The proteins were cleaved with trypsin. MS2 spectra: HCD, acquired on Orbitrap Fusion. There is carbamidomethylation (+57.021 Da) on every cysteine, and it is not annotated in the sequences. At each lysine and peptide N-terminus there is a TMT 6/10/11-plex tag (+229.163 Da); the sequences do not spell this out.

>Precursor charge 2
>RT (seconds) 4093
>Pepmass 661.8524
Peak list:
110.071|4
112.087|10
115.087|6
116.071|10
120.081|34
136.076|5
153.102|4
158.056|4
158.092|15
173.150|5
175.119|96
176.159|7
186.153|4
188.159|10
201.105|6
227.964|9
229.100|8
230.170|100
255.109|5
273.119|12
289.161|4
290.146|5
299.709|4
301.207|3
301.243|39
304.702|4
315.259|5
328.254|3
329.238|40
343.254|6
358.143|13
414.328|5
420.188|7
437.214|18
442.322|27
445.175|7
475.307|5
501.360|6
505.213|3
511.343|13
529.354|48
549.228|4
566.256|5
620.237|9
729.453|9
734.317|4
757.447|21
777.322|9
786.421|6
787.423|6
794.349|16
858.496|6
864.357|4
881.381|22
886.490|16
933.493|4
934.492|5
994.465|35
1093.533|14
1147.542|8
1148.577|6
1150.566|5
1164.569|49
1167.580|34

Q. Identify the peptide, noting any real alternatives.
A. VLSPMEFDR, probability 0.99

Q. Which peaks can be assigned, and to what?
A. {"230.170": "intact tag", "175.119": "y1", "529.354": "b3", "329.238": "b1", "301.243": "a1", "994.465": "y8", "120.081": "immonium F", "442.322": "b2", "881.381": "y7", "757.447": "b5", "437.214": "y3", "794.349": "y6", "886.490": "b6", "158.092": "y1-NH3", "358.143": "internal PME", "511.343": "b3-H2O", "273.119": "y2-NH3", "112.087": "immonium R-NH3", "620.237": "internal PMEFD", "777.322": "y6-NH3", "729.453": "a5", "229.100": "internal PM", "420.188": "y3-NH3", "445.175": "internal SPME", "201.105": "internal PM-CO", "501.360": "a3", "858.496": "a6", "1148.577": "b8", "414.328": "a2", "290.146": "y2", "566.256": "y4", "864.357": "y7-NH3", "549.228": "y4-NH3", "505.213": "internal PMEF"}

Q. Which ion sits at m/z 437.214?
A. At m/z 437.214: y3, corresponding to the last 3 residues (FDR), charge 1+.

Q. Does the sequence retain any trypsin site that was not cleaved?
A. No missed cleavages.